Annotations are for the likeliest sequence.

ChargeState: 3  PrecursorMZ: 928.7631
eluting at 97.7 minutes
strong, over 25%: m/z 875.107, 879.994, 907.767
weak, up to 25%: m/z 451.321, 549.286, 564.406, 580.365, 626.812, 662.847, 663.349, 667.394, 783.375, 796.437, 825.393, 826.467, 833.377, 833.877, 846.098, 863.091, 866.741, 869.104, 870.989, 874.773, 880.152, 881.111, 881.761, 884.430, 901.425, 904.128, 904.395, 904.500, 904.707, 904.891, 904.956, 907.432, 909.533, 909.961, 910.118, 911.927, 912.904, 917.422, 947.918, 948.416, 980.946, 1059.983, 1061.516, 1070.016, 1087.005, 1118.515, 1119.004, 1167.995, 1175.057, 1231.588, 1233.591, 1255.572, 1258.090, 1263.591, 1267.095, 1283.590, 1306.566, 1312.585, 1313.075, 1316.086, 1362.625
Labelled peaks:
451.321: y1
580.365: y2
1362.625: y8
1118.515: y14++
549.286: b2
825.393: b4
833.377: b10++
947.918: b12++
826.467: y4-CH4SO
662.847: b8-H3PO4++
907.432: precursor-CH4SO+++
663.349: b8-H3PO4++ 13C
833.877: b10++ 13C
948.416: b12++ 13C
Candidate peptides:
1) (+304.21)-EDFELFRT(+79.97)NENDM(+15.99)YEK(+304.21)	0.90
Formula: C106[13C]14H181N24[15N]4O43PS
Theoretical neutral mass: 2783.2647 Da
Error: +1.0 ppm
Share of listed intensity explained: 19%
Cleavages seen: 7 of 15
Protein match: DNA helicase MCM9, putative (PF3D7_0416300, Q8I1S4)
Residues: 276-291
Residues the ladder does not order: E1-D2, F3-E4, L5-T8, N9-E10, N11-D12, M13-Y14

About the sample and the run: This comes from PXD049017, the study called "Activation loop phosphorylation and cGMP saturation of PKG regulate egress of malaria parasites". Sample species: Plasmodium falciparum 3D7. Sample details: strain: 3D7; material: schizonts; treatment: compound 2 for 2 h then washout for 15 min; extract: phosphopeptides (SMOAC TiO2 and Fe-NTA), high pH reversed-phase fraction; tmt mix: PKG-GFP control, pkg T695A and pkg T695E lines (rapamycin treated), 3 biological x 2 technical replicates; fraction: 4. Digestion: trypsin. The measurements used Orbitrap Eclipse as the mass spectrometer and CID for fragmentation.